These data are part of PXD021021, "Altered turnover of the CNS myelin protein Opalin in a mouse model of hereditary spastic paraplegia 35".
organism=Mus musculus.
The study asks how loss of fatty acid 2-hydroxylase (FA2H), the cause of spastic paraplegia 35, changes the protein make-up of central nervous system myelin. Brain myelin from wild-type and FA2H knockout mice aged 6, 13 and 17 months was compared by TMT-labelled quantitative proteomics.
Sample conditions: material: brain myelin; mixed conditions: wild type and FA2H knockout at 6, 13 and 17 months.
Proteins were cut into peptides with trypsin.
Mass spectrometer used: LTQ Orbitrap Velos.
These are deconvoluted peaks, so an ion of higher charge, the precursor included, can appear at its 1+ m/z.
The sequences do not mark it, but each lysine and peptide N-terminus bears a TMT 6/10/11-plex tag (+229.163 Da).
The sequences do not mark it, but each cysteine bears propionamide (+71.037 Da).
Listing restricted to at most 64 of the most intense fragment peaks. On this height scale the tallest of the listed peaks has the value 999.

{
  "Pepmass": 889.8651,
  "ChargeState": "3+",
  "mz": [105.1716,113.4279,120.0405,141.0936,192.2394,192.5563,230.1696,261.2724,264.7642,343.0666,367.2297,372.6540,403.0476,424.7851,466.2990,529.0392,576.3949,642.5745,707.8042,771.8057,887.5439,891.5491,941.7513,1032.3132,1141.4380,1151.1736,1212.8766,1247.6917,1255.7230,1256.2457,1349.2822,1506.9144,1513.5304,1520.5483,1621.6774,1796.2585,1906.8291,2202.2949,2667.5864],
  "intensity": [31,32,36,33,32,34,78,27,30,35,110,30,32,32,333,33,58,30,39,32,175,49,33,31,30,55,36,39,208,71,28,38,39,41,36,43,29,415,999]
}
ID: HVPGGGSVQIVYKPVDLSK [highly likely]
Modified residues: only the fixed ones | Molecular formula: C114[13C]12H206N27[15N]3O32 | Monoisotopic mass: 2666.5728 Da | Mass error: +0.2 ppm | Backbone bonds with an ion: 5 of 18 | Organism: Mus musculus | Precursor neutral mass: 2666.573 Da | Order not shown by the fragments: P3-I10, V11-K13, P14-D16, L17-K19
Peak identities: cleaved tag at 230.1696, b1+ at 367.2297, b2+ at 466.2990, y3+ at 576.3949, y6+ at 887.5439, y18++ at 1151.1736, y9+ at 1506.9144, y17+ at 2202.2949, parent+ at 2667.5864